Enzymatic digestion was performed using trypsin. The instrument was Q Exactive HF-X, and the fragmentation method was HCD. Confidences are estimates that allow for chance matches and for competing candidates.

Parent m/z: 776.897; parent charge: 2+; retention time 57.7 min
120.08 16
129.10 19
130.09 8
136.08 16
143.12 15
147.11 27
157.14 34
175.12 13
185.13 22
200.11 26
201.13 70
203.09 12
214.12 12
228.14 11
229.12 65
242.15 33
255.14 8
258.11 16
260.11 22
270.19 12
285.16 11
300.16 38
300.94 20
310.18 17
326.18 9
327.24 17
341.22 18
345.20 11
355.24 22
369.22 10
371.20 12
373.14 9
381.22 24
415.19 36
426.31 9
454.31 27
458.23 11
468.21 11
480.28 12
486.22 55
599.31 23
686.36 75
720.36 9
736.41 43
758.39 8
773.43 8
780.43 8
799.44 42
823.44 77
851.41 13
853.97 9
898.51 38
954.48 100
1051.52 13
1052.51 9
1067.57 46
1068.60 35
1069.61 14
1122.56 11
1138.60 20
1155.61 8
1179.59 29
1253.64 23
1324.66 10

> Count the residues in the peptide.
15 residues.

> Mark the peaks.
954.48 = y9, 823.44 = y8, 201.13 = a2, 229.12 = b2, 486.22 = b5, 1067.57 = y10, 736.41 = y7, 300.16 = b3, 415.19 = b4, 157.14 = int LA-28, 147.11 = y1, 200.11 = int AQ, 381.22 = y3, 1253.64 = y12, 599.31 = b6, 185.13 = int LA, 1138.60 = y11, 129.10 = y1-18, 310.18 = y2, 258.11 = int ADA, 136.08 = immonium Y, 371.20 = int LADA, 480.28 = y4, 228.14 = int QV, 468.21 = b5-18, 458.23 = a5, 1324.66 = y13, 130.09 = y1-17

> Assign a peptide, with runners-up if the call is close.
- DLADALMSGAQVAYK (prob. 0.99)